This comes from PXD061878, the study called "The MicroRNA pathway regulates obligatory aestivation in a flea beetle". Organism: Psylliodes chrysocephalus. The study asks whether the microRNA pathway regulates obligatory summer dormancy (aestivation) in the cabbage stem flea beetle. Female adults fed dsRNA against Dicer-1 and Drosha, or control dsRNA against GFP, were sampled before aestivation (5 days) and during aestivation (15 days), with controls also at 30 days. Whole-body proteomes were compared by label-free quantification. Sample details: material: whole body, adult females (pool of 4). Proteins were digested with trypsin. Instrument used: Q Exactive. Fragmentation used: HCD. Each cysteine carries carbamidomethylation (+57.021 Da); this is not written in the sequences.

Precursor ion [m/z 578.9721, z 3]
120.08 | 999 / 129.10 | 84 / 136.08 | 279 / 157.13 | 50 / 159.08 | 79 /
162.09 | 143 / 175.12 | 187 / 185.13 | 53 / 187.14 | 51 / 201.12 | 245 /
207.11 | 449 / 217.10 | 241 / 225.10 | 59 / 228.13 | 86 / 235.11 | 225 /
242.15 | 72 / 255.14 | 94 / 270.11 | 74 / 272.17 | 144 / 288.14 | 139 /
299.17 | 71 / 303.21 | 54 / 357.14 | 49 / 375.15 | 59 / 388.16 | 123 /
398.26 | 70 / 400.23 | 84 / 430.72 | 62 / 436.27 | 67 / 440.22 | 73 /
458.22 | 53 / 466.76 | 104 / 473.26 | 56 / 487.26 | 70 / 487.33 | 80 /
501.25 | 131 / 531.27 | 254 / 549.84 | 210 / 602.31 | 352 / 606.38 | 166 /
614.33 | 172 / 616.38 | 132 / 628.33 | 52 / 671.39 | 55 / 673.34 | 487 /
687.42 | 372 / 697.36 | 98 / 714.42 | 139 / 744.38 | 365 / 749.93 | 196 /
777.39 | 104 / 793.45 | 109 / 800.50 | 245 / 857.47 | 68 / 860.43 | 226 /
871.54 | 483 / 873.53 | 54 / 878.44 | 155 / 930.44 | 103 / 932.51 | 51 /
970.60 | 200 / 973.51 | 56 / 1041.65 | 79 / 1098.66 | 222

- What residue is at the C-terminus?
  R, arginine.

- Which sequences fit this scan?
  1. SHYLLYTLAAAMQPR, probability 0.99

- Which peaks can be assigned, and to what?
  m/z 673.34: y6
m/z 744.38: y7
m/z 602.31: y5
m/z 136.08: imm(Y)
m/z 531.27: y4
m/z 860.43: b7-H2O
m/z 175.12: y1
m/z 614.33: b5
m/z 878.44: b7
m/z 272.17: y2
m/z 501.25: b4
m/z 388.16: b3
m/z 777.39: b6
m/z 255.14: y2-NH3
m/z 400.23: y3
m/z 487.26: b8-H2O++
m/z 857.47: y8
m/z 430.72: b7-H2O++
m/z 225.10: b2
m/z 973.51: b8-H2O
Probably mixed in: FSASELGAVAIAEAIKR/3 at m/z 578.32, with b2 235.11, y2 303.21, y4 487.33, y6 687.42, y7 800.50, y8 871.54, y9 970.60, y10 1041.65, y11 1098.66